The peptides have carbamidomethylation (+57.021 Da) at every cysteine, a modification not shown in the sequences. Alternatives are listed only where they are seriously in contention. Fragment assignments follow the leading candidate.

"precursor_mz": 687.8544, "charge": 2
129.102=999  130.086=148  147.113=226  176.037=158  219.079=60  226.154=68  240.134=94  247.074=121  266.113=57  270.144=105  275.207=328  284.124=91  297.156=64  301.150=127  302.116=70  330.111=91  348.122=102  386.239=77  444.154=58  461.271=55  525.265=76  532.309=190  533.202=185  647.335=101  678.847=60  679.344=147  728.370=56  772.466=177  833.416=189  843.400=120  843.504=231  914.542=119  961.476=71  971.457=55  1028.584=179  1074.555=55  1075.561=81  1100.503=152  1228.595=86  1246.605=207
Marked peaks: y1-H2O = 129.102; y1-NH3 = 130.086; y1 = 147.113; y2 = 275.207; b3-NH3 = 284.124; b3 = 301.150; internal WN[Deamidated] = 302.116; y3-H2O = 386.239; y4 = 461.271; b5-NH3 = 525.265; y5 = 532.309; y6 = 647.335; precursor-H2O^2 = 678.847; precursor-NH3^2 = 679.344; b6 = 728.370; y7 = 833.416; b7 = 843.400; y8 = 961.476; b9 = 971.457; y9 = 1074.555; b10 = 1100.503; b11 = 1228.595; y11 = 1246.605
Candidates:
#1 KGDLQWN[Deamidated]AGEKK [99%]
Precursor mass error: +0.2 ppm; Bonds covered: 10 of 11; Protein match: Clathrin coat assembly protein AP180 (SNAP91, O60641); Organism: Homo sapiens; Neutral mass: 1373.694 Da; Stretches of unproven order: G2-D3

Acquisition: Species of origin: Homo sapiens. Sample conditions: clinical group: histologically normal; time: adult; material: frontal cortex; extract: basic reversed-phase peptide fractionation; method: basic reversed-phase fractionation, LTQ Orbitrap Elite; fraction: 10. Protease: trypsin. Fragmented using HCD.